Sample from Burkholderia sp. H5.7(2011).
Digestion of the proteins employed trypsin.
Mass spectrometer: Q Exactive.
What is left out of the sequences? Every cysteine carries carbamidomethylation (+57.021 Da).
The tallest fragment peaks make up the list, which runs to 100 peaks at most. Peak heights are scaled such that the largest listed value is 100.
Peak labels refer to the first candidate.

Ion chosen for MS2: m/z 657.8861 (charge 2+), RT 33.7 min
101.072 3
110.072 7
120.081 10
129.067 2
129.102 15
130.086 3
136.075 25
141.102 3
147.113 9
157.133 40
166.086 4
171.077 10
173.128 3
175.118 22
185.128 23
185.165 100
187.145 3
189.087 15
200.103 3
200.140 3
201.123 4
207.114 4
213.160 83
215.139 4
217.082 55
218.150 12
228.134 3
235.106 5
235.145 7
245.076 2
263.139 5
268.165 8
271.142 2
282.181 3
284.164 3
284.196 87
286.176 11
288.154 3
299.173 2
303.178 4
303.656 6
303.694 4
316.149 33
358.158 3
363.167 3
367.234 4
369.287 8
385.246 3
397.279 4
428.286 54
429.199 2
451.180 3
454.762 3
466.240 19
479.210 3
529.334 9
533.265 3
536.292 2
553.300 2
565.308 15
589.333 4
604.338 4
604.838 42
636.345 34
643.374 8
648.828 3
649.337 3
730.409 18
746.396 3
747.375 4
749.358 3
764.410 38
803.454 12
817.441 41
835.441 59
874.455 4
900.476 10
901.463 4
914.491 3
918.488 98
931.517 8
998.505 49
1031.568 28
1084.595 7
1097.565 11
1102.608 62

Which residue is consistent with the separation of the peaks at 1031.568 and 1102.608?
Measured gap 71.040 versus residue mass 71.037: a match to alanine (A).

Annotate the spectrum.
* 147.11 = y1 +K
* 218.15 = y2 +A
* 428.29 = y4 +PL
* 529.33 = y5 +T
* 643.37 = y6 +N
* 730.41 = y7 +S
* 817.44 = y8 +S
* 918.49 = y9 +T
* 1031.57 = y10 +I
* 1102.61 = y11 +A
* 213.16 = b2 +VI
* 284.20 = b3 +A
* 397.28 = b4 +I
* 129.10 = y1-H2O
* 130.09 = y1-NH3
* 200.14 = y2-H2O
* 201.12 = y2-NH3
* 900.48 = y9-H2O
* 901.46 = y9-NH3
* 1084.60 = y11-H2O
* 185.17 = a2
* 369.29 = a4
* 157.13 = internal IA-CO
* 171.08 = internal TS-H2O
* 185.13 = internal IA
* 187.15 = internal IT-CO
* 189.09 = internal TS
* 215.14 = internal IT
* 268.17 = internal AIT-H2O
* 282.18 = internal PLA
* 286.18 = internal AIT

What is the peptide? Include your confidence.
VIAITSSNTPLAK
Certainty: confident, 99%
Likely interfering peptide: TDVYAQAVYQR (2+), giving y1 175.12, b2 217.08, y2 303.18, b3 316.15, y3 466.24, b4 479.21, y4 565.31, y5 636.35, y6 764.41, y7 835.44, y8 998.51, y9 1097.57